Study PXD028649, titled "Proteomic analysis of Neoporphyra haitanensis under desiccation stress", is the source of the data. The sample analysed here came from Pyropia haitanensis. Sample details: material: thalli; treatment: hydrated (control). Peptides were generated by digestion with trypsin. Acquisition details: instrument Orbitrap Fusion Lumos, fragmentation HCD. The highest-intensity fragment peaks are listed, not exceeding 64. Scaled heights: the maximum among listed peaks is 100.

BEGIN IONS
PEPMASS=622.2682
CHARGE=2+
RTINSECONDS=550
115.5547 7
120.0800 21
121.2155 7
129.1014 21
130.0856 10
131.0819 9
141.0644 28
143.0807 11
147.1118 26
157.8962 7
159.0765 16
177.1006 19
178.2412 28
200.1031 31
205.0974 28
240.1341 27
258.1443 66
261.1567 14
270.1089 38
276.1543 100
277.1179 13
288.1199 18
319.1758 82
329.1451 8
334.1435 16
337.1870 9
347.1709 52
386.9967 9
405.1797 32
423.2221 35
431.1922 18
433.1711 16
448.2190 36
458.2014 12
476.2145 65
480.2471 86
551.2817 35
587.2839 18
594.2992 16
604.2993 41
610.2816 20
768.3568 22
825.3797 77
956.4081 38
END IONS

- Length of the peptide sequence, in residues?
  Residue count: 12.

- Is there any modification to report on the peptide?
  None to report.

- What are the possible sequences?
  {"GTEMGGTGEYNK": "99%"}

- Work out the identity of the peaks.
  y1 147.1118, y2 261.1567, y5 610.2816, y7 768.3568, y8 825.3797, y9 956.4081, b2 159.0765, b3 288.1199, y1-H2O 129.1014, y1-NH3 130.0856, b2-H2O 141.0644, b3-H2O 270.1089, a2 131.0819

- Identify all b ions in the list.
  b2 and b3.